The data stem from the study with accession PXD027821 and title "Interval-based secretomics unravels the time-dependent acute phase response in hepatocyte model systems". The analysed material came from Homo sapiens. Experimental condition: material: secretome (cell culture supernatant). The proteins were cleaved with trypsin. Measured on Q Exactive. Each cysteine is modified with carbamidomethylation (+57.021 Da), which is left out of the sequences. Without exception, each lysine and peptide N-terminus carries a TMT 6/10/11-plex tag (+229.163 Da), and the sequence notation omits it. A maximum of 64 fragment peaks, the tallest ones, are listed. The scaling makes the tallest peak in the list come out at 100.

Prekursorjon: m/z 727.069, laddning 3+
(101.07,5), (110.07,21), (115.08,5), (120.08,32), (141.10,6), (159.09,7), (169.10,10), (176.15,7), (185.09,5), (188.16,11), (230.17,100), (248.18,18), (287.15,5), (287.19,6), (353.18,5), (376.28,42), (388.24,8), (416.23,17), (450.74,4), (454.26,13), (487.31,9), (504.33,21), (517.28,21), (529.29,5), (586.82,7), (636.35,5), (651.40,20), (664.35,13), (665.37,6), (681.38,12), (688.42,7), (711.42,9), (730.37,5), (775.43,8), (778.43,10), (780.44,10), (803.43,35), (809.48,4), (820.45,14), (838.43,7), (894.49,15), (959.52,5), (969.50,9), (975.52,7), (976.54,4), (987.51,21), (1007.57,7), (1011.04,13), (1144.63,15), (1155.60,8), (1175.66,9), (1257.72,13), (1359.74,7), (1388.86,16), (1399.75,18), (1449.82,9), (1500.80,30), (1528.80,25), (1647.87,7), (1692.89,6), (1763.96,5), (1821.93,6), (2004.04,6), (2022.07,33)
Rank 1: GETFRPSPALNEFQK
Conf.: very high
PTMs: only the fixed ones
Molecular formula: C93[13C]8H157N23[15N]2O28
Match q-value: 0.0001
Protein match: Paternally-expressed gene 3 protein (PEG3, Q9GZU2)
Protein positions: 605-619
Species: Homo sapiens
Fragment ions:
120.08  Imm-F
169.10  int(PA)
185.09  int(PS)
230.17  whole tag
287.19  b1
353.18  int(PSPA)
376.28  y1
388.24  a2
416.23  b2
450.74  b6-NH3++
487.31  y2-NH3
504.33  y2
517.28  b3
586.82  b9++
636.35  a4
651.40  y3
664.35  b4
780.44  y4
803.43  b5-NH3
820.45  b5
838.43  b13++
894.49  y5
987.51  b7-NH3
1007.57  y6
1155.60  b9-NH3
1175.66  y8
1359.74  y10
1399.75  b11
1500.80  a12
1528.80  b12
1763.96  y13